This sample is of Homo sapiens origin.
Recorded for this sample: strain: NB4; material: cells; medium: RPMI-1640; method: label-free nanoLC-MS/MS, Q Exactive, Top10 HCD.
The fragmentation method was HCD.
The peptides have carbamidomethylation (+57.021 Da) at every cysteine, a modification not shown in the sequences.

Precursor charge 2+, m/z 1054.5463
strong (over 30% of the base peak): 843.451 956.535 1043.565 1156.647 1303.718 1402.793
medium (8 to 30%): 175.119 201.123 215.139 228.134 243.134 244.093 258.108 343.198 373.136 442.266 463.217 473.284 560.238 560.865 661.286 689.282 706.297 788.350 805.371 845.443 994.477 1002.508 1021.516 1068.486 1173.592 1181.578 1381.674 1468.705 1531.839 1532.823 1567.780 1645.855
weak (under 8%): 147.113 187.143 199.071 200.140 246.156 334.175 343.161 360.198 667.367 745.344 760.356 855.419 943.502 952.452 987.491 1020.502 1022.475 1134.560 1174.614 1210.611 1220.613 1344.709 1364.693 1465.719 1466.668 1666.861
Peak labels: 175.119 = y1, 246.156 = y2, 360.198 = y3, 473.284 = y4, 843.451 = y7, 956.535 = y8, 1043.565 = y9, 1156.647 = y10, 1303.718 = y11, 1402.793 = y12, 1531.839 = y13, 1645.855 = y14, 334.175 = b3, 463.217 = b4, 706.297 = b6, 805.371 = b7, 560.238 = b5-NH3, 689.282 = b6-NH3, 788.350 = b7-NH3, 200.140 = int LN-CO, 201.123 = int LS, 215.139 = int IE-CO, 228.134 = int LN, 243.134 = int IE, 244.093 = int EN, 343.161 = int NEV, 373.136 = int ENE
Possible sequences:
1. YGIENEVFLSLPCILNAR - 0.99
Monoisotopic mass: 2107.0772 Da
Error: +0.4 ppm
Intensity explained: 68%
Protein match: L-lactate dehydrogenase B chain (LDHB, P07195)
Location: 282-299
Taxon: Homo sapiens
Residues the ladder does not order: Y1-I3, P12-I14